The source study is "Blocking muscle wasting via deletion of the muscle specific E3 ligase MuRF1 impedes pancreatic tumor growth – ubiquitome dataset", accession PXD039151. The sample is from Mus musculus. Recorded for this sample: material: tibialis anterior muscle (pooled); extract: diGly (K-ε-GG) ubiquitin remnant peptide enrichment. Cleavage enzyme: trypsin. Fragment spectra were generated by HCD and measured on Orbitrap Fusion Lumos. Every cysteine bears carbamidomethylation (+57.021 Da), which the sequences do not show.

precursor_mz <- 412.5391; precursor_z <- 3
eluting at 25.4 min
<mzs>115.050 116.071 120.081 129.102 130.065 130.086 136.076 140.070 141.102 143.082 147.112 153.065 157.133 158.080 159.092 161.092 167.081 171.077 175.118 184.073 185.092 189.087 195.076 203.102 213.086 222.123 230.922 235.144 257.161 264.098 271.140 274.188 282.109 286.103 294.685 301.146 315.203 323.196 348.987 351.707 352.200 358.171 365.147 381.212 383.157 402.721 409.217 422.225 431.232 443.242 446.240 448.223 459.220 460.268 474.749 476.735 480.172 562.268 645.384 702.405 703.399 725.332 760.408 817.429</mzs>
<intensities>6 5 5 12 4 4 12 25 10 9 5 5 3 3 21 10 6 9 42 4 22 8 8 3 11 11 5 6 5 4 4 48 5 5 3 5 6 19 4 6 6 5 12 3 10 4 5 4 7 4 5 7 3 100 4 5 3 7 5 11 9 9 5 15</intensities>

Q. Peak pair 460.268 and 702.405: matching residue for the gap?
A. The match is lysine (K) with a diglycine remnant of ubiquitin: gap 242.137, residue mass 242.138.

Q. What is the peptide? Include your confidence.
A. ETSTDK(gg)WVR, 99%

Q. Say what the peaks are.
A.
m/z 159.092: immonium W
m/z 161.092: internal TS-CO
m/z 171.077: internal TS-H2O
m/z 175.118: y1
m/z 189.087: internal TS
m/z 203.102: a2
m/z 213.086: b2-H2O
m/z 222.123: y3-NH3 2+
m/z 257.161: y2-NH3
m/z 274.188: y2
m/z 351.707: y4 2+
m/z 358.171: internal DK(gg)
m/z 409.217: y5 2+
m/z 443.242: y3-NH3
m/z 459.220: internal TDK(gg)
m/z 460.268: y3
m/z 702.405: y4
m/z 817.429: y5

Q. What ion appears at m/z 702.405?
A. The annotation at m/z 702.405 is y4, which stands for the last 4 residues (KWVR), charge 1+.